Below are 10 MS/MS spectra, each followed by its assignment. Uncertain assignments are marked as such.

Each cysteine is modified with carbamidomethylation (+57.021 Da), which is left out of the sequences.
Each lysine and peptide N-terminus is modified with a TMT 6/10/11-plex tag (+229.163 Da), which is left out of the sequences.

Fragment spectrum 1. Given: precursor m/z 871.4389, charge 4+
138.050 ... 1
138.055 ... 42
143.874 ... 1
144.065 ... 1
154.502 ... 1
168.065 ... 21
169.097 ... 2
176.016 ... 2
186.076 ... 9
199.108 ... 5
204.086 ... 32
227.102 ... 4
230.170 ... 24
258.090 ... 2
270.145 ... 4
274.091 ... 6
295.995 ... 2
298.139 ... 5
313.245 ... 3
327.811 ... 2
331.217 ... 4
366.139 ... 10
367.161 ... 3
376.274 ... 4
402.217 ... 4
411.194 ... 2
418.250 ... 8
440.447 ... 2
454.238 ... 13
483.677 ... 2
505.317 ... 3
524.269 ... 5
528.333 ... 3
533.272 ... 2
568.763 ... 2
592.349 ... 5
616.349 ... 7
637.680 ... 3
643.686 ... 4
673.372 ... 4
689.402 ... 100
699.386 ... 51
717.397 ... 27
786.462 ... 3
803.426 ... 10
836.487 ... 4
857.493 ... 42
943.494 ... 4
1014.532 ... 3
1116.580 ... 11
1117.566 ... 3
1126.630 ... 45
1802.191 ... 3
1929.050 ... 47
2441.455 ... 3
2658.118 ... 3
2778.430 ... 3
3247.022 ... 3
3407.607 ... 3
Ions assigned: y1 376.274, y2 505.317, y3 592.349, y4 689.402, y6 857.493, y9 1126.630, y12²⁺ 836.487, y14 1929.050, y14³⁺ 643.686, b1 331.217, b2 418.250, b4 616.349, b5 717.397, b7 943.494, b8 1014.532, b5-H2O 699.386, int(PA) 169.097, int(PT) 199.108, int(PE) 227.102, int(PC) 258.090, int(PAT) 270.145, int(PEA) 298.139, int(PCTSK) 803.426, whole tag 230.170
Likeliest peptide: TSPTTPEASATNS(+79.97)PCTSKPATPAPSEK
Match probability: 0.65
Competing matches: TSPTTPEAS(+79.97)ATNSPCTSKPATPAPSEK 0.25; TSPTTPEASAT(+79.97)NSPCTSKPATPAPSEK 0.10
The doubt is over which residue is modified.
Observed mass: 3481.726 Da

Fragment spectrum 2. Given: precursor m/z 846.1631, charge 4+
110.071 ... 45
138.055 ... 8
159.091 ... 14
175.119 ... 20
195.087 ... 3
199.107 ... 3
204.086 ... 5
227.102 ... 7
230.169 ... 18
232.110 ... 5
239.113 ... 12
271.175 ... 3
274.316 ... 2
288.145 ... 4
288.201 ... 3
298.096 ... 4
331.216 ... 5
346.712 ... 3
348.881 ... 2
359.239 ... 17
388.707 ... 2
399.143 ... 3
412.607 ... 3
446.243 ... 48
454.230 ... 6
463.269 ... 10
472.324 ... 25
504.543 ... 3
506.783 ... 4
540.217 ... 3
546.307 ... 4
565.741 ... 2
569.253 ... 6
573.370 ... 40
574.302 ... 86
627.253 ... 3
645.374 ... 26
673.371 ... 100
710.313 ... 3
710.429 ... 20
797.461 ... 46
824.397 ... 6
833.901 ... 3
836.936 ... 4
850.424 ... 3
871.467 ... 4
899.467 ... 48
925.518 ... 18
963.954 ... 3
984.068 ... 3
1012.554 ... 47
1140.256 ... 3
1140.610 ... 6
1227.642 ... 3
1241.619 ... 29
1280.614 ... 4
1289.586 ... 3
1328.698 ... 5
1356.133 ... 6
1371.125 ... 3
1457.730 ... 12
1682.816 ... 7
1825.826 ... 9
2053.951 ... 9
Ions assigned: y1 175.119, y2 288.201, y3 359.239, y4 472.324, y5 573.370, y6 710.429, y7 797.461, y8 925.518, y8²⁺ 463.269, y9²⁺ 506.783, y10 1140.610, y11 1227.642, y12 1328.698, y13 1457.730, b1 331.216, b2 446.243, b3 574.302, b4 673.371, b6 899.467, b7 1012.554, b9 1241.619, b13 1825.826, b15 2053.951, y2-NH3 271.175, y6-H2O²⁺ 346.712, b12-H2O²⁺ 824.397, a3 546.307, a4 645.374, a6 871.467, int(PE-CO) 199.107, int(PE) 227.102, int(TH) 239.113, int(HC) 298.096, int(THC) 399.143, int(QVPE) 454.230, int(DWTH) 540.217, int(PEIND) 569.253, imm(H) 110.071, imm(W) 159.091, whole tag 230.169
Likeliest peptide: TDQVPEINDWTHCVETSQSQSHTLAIR
Match probability: 0.99
Observed mass: 3380.623 Da

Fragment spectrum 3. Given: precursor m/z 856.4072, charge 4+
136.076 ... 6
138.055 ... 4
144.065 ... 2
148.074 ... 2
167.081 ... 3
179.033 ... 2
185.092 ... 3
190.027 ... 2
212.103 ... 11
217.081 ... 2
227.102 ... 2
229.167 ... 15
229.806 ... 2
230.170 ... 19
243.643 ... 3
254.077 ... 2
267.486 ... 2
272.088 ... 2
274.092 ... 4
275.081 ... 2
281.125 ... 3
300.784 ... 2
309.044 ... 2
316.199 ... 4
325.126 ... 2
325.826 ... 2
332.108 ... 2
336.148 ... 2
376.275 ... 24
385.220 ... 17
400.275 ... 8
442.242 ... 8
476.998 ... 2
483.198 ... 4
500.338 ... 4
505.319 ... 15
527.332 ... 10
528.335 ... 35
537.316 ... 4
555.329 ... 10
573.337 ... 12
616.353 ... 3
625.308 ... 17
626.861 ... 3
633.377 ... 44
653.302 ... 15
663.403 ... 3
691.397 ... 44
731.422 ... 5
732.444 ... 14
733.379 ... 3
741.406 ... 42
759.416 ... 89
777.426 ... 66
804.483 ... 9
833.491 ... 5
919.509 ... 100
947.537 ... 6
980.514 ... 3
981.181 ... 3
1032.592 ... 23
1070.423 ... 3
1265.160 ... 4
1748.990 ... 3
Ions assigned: y1 376.275, y2 505.319, y3 633.377, y4 732.444, y5 833.491, y6 947.537, b2 400.275, b3 528.335, b4 691.397, b5 804.483, b6 919.509, b7 1032.592, y3-NH3 616.353, a3 500.338, a4 663.403, int(PN) 212.103, int(SE) 217.081, int(NC) 275.081, int(DSE) 332.108, imm(Y) 136.076, whole tag 230.170
Likeliest peptide: GIQYIDLSSDSEDVVS(+79.97)PNCSNTVQEK
Match probability: 0.45
Competing matches: GIQYIDLSS(+79.97)DSEDVVSPNCSNTVQEK 0.10; GIQYIDLS(+79.97)SDSEDVVSPNCSNTVQEK 0.10; GIQYIDLSSDSEDVVSPNCS(+79.97)NTVQEK 0.10; anything else 0.25
The doubt is over which residue is modified.
Observed mass: 3421.600 Da

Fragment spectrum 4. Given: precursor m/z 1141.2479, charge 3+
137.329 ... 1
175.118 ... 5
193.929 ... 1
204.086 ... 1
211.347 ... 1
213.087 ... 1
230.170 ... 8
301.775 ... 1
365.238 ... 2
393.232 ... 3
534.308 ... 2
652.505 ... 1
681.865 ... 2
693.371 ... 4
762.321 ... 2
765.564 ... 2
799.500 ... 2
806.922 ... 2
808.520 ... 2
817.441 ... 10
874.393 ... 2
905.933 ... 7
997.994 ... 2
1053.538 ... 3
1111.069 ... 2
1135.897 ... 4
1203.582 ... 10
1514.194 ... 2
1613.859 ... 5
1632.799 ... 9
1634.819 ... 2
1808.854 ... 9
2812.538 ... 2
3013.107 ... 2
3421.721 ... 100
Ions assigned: y1 175.118, y7 817.441, y11 1203.582, y15 1613.859, b1 393.232, b4 693.371, b13 1808.854, b16²⁺ 1053.538, a1 365.238, precursor 3421.721, whole tag 230.170
Likeliest peptide: YNSVLNSCCLRPDLAILPSSDLTEIGER
Match probability: 0.90
Observed mass: 3420.722 Da

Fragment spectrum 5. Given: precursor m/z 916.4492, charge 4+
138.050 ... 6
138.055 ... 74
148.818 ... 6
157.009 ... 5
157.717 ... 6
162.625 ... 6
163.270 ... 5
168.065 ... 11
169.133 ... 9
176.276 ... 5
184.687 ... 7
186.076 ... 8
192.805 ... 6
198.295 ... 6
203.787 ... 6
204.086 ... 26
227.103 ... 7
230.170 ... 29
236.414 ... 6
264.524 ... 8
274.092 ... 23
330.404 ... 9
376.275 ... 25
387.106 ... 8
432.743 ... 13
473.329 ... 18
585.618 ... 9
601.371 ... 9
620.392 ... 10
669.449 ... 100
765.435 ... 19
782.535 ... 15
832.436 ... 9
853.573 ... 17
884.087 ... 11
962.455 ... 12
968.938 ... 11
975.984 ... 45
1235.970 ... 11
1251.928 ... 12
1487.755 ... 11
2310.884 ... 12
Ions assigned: y1 376.275, y2 473.329, y12²⁺ 975.984, b5 669.449, b6 782.535, b7 853.573, whole tag 230.170
Likeliest peptide: LAALALASSENSSST(+79.97)PEECEEMSEKPK
Match probability: 0.20
Competing matches: LAALALASS(+79.97)ENSSSTPEECEEMSEKPK 0.10; LAALALASSENS(+79.97)SSTPEECEEMSEKPK 0.05; LAALALASSENSS(+79.97)STPEECEEMSEKPK 0.05; anything else 0.60
The doubt is over which residue is modified.
Observed mass: 3661.768 Da

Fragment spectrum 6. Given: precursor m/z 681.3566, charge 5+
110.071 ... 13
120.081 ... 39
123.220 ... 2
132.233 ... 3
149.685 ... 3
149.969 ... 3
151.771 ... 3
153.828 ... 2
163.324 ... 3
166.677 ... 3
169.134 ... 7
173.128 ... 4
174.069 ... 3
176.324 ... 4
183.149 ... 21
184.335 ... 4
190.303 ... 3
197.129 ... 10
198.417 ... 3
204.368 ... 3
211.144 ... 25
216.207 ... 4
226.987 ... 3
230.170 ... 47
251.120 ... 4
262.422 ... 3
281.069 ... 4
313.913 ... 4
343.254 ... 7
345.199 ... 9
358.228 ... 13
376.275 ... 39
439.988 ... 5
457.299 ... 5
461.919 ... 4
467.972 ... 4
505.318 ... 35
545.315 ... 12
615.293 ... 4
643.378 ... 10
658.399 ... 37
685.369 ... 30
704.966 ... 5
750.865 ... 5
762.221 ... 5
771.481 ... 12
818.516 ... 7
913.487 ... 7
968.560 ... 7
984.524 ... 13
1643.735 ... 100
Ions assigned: y1 376.275, y2 505.318, y5 818.516, b1 345.199, b3 545.315, b4 658.399, b5 771.481, b12 1643.735, int(VP-CO) 169.134, int(PL-CO) 183.149, int(VP) 197.129, int(PL) 211.144, imm(H) 110.071, imm(F) 120.081, whole tag 230.170
Likeliest peptide: DISILQCHGDCDPLVPLMFGSLTVEK
Match probability: 0.90
Observed mass: 3401.747 Da

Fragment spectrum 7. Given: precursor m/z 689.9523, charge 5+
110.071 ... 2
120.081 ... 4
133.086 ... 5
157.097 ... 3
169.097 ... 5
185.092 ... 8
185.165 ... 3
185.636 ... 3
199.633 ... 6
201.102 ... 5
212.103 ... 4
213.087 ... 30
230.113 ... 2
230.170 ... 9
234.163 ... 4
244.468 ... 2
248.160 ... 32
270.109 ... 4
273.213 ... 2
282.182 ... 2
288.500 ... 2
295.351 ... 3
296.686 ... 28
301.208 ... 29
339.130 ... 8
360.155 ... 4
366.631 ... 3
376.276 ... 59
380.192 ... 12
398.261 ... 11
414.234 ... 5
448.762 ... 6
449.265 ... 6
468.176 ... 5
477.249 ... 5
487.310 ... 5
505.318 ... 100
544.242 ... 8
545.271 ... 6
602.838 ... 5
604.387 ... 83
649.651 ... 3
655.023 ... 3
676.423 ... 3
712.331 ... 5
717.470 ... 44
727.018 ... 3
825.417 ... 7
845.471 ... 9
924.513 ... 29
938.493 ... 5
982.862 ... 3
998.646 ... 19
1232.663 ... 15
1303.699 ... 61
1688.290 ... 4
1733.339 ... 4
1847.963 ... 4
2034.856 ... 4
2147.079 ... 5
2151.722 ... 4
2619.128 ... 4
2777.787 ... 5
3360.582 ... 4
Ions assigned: y1 376.276, y2 505.318, y3 604.387, y4 717.470, y7 998.646, b1 301.208, b2 398.261, y2-H2O 487.310, b7-H3PO4 845.471, a1 273.213, int(PS-CO) 157.097, int(AP) 169.097, int(PS) 185.092, int(PGG) 212.103, int(PD) 213.087, int(PDG) 270.109, int(PAL) 282.182, int(PDF) 360.155, int(PPGGA) 380.192, int(PPPGGA) 477.249, int(PSPDF) 544.242, imm(F) 120.081, whole tag 230.170
Likeliest peptide: APPPPSS(+79.97)PPPGGAPDGSEPSPDFPALLVEK
Match probability: 0.65
Competing matches: APPPPS(+79.97)SPPPGGAPDGSEPSPDFPALLVEK 0.15; APPPPSSPPPGGAPDGSEPS(+79.97)PDFPALLVEK 0.05; anything else 0.15
The doubt is over which residue is modified.
Observed mass: 3444.725 Da

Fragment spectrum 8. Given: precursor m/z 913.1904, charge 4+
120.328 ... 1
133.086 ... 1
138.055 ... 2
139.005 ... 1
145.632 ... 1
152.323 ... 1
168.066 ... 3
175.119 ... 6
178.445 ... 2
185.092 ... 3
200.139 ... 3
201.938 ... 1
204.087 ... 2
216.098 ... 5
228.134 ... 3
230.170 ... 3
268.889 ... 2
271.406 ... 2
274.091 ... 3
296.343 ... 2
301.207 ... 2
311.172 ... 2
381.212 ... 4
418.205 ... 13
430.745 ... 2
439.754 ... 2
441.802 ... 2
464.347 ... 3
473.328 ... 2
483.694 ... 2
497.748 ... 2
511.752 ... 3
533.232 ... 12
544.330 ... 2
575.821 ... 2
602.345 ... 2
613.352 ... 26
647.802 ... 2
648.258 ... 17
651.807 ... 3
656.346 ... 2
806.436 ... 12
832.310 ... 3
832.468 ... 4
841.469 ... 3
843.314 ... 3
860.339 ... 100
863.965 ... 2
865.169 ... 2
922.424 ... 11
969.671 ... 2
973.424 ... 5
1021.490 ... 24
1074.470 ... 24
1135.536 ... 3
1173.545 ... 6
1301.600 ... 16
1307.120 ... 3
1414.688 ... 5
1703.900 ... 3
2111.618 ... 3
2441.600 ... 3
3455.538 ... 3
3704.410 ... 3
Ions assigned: y1 175.119, y3 418.205, y4 533.232, y5 648.258, y7 860.339, y8 973.424, y9 1074.470, y10 1173.545, y11 1301.600, y12 1414.688, b3 544.330, b6 922.424, b7 1021.490, b8 1135.536, y7-NH3 843.314, b4-H3PO4 613.352, int(LN-CO) 200.139, int(NT) 216.098, int(LN) 228.134, int(PNV) 311.172, whole tag 230.170
Likeliest peptide: INSS(+79.97)PNVNTTASGVEDLNIIQVTIPDDDNER
Match probability: 0.98
Observed mass: 3648.732 Da

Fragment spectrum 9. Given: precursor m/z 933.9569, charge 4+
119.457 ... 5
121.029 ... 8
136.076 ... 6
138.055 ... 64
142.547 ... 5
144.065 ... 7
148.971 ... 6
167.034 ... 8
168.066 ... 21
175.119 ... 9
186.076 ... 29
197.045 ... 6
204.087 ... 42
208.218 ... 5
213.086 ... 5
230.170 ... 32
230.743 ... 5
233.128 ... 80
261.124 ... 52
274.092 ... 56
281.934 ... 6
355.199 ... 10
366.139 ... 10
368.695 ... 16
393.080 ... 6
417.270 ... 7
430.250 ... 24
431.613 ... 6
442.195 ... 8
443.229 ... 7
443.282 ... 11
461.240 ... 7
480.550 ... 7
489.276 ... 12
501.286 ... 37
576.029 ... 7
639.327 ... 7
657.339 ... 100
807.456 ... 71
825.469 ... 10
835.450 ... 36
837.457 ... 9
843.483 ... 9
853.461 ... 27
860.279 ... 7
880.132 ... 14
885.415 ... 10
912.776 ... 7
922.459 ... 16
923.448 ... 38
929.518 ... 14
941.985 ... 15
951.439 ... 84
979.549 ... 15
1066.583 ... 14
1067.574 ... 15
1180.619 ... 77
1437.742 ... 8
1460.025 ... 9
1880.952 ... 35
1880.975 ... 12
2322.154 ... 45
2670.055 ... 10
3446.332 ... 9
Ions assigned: y1 175.119, y4 489.276, y8 929.518, y9 1066.583, y10 1180.619, y13 1437.742, y18 1880.952, y22 2322.154, b2 430.250, b3 501.286, b7 951.439, b5-H3PO4 657.339, b7-H3PO4 853.461, a7 923.448, int(PETN) 442.195, int(PYLS) 461.240, imm(Y) 136.076, whole tag 230.170
Likeliest peptide: AEASS(+79.97)PVPYLSPETNPASSTSAVNHNVNLTNVR
Match probability: 0.65
Competing matches: AEAS(+79.97)SPVPYLSPETNPASSTSAVNHNVNLTNVR 0.25
The doubt is over which residue is modified.
Observed mass: 3731.798 Da

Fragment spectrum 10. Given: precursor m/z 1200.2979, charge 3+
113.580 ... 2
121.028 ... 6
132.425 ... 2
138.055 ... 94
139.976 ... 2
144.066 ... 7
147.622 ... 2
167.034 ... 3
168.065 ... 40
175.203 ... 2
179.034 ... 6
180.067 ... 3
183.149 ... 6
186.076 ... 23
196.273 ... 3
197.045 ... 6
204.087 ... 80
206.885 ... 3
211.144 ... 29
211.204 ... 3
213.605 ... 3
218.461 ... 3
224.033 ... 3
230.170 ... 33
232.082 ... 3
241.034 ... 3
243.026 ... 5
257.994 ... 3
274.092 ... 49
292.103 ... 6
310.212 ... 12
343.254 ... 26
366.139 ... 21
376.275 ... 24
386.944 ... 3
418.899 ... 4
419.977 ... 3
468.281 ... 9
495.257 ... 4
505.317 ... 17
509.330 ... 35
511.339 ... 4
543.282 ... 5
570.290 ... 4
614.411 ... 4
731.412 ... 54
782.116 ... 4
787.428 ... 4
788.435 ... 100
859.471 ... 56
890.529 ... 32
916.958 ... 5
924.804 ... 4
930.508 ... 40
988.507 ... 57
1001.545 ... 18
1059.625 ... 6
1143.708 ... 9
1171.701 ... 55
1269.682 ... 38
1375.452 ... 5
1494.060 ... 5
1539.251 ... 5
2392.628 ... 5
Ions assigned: y1 376.275, y2 505.317, y4 731.412, y5 788.435, y6 859.471, y7 930.508, y8 1001.545, b1 343.254, b7 988.507, b10 1269.682, y9-NH3²⁺ 543.282, b3-H3PO4 509.330, b7-H3PO4 890.529, b10-H3PO4 1171.701, int(PL-CO) 183.149, int(PL) 211.144, int(PLV) 310.212, int(PLVSA) 468.281, whole tag 230.170
Likeliest peptide: LPS(+79.97)PLGNPALPLVSAVSNSSQGTTAAAGPEEK
Match probability: 0.90
Observed mass: 3597.872 Da

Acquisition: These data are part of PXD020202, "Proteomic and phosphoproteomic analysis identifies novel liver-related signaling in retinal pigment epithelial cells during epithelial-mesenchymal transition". The material is from Homo sapiens. Proteins were digested with trypsin. Recorded on Q Exactive. Charge deconvolution was applied to those fragments whose charge was readable.